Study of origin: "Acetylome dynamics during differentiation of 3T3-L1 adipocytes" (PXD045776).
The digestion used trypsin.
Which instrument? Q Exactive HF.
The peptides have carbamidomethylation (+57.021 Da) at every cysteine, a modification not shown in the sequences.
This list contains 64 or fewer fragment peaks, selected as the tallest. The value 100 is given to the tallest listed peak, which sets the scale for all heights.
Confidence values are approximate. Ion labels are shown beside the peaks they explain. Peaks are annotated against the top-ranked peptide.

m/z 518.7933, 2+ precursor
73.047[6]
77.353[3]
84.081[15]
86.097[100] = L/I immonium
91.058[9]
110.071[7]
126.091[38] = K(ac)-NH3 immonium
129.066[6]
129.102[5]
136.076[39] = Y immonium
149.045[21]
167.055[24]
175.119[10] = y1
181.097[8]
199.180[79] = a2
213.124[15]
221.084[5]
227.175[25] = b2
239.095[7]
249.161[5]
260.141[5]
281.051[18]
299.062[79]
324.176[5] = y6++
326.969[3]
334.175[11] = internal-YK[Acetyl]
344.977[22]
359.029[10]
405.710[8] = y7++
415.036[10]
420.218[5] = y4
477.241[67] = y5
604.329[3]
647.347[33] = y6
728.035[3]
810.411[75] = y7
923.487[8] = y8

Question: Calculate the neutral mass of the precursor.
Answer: First m/z − 1.00728, then × 2: 1035.572 Da.

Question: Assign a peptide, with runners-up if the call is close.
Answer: IIYK[Acetyl]GGTSR
Posterior probability: 99%
Next best: none in contention

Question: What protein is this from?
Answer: Gelsolin (Gsn, P13020), residues 543 to 551.

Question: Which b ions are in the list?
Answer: b2.

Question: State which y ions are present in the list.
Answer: y1, y4, y5, y6, y7 and y8.